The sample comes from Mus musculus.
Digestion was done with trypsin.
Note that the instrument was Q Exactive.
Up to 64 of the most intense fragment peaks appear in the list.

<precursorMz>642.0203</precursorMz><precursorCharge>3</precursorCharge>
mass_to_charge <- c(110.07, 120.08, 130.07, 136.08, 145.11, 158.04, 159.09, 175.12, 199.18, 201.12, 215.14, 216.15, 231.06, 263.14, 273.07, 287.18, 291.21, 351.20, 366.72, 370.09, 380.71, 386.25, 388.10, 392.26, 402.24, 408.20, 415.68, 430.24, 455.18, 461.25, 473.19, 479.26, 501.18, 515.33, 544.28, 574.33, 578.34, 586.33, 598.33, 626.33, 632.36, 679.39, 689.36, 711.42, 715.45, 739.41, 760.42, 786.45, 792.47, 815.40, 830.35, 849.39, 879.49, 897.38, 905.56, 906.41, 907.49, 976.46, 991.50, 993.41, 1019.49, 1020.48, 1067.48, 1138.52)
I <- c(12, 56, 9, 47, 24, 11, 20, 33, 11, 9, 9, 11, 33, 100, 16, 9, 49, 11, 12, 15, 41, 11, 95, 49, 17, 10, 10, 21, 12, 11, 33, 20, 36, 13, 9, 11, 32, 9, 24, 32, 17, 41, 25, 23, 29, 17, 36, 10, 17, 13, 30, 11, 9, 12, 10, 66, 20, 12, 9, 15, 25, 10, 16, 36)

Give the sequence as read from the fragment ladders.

The precursor at m/z 642.0203 with charge 3+ has a neutral mass of 1923.039 Da.

y series, C-terminal residue first, counted from water plus a proton (19.018):
y1 291.21: +272.19 = K(+144.10)
y2 392.26: +101.05 = T
y3 578.34: +186.08 = W
y4 679.39: +101.05 = T
y5 792.47: +113.08 = L/I
y6 905.56: +113.09 = L/I
Going from the last y ion to the whole peptide (MH+): 1018.49 = residues not identified by this step

b ladder, starting at 1.007 for a proton, read from the N-terminus:
b? 461.25: +460.24 = a gap that fits C(+57.02) + R, after taking off the terminal +144.10 (order open)
b? 574.33: +113.08 = L/I
b? 689.36: +115.03 = D
b? 849.39: +160.03 = C(+57.02)
b? 906.41: +57.02 = G
b? 1019.49: +113.08 = L/I

Sequence with mass gaps: [460.24]LDC[+57.0215]GLLLTWTK[+144.1021]. L is written for L/I.

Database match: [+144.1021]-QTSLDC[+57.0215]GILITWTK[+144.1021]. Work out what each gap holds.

The gap of 460.24 is [+144.1021]-QTS, calculated 460.240.
The peptide's calculated mass is 1923.038 Da.

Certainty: 0.99
Explained peaks:
* 291.21 = y1
* 392.26 = y2
* 578.34 = y3
* 679.39 = y4
* 792.47 = y5
* 905.56 = y6
* 461.25 = b3
* 574.33 = b4
* 689.36 = b5
* 849.39 = b6
* 906.41 = b7
* 1019.49 = b8
* 991.50 = a8
* 159.09 = Imm-W
* 145.11 = tag ion